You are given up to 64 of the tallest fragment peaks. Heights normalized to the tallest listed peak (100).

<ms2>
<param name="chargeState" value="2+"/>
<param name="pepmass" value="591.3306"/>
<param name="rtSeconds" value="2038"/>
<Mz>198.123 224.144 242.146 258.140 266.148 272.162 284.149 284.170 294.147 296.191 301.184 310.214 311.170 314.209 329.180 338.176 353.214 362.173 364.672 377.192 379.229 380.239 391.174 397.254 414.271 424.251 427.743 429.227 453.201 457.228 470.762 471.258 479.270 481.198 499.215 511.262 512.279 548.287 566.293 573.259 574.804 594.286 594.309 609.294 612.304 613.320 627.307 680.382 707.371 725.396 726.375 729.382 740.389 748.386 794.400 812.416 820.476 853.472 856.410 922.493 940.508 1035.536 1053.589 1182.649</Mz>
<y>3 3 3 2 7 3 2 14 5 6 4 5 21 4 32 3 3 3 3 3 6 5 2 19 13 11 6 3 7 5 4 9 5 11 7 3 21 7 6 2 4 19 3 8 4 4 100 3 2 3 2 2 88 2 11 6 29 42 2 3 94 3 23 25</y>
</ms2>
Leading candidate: GAISLLN[+0.9840]DLHK
Estimated confidence: almost certain, 99%
Modifications: deamidation on N7
Molecular formula: C52H88N14O17
Calculated mass: 1180.6452 Da
Share of listed intensity explained: 66%
Backbone bonds with an ion: 9 of 10
Source protein: PepSY-associated transmembrane protein (CCNA_03155, A0A0H3CCE6)
Residues: 138-148
Measured neutral mass: 1180.647 Da
Fragment ions:
y5: 627.307
y8: 940.508
y6: 740.389
y7: 853.472
b4: 329.180
y9: 1053.589
y4: 512.279
b4-H2O: 311.170
y3: 397.254
y2: 284.170
int N[+0.9840]DLH: 481.198
b5-H2O: 424.251
y5-H2O: 609.294
int LLN[+0.9840]D: 457.228
a4: 301.184
y8-H2O: 922.493
b3: 242.146
b10: 1035.536

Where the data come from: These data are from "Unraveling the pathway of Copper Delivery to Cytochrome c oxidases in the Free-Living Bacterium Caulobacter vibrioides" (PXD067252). The sample under study is from Caulobacter vibrioides NA1000. Recorded for this sample: strain: NA1000; material: whole cells. The protease here was trypsin. What were the spectra measured on? timsTOF Pro.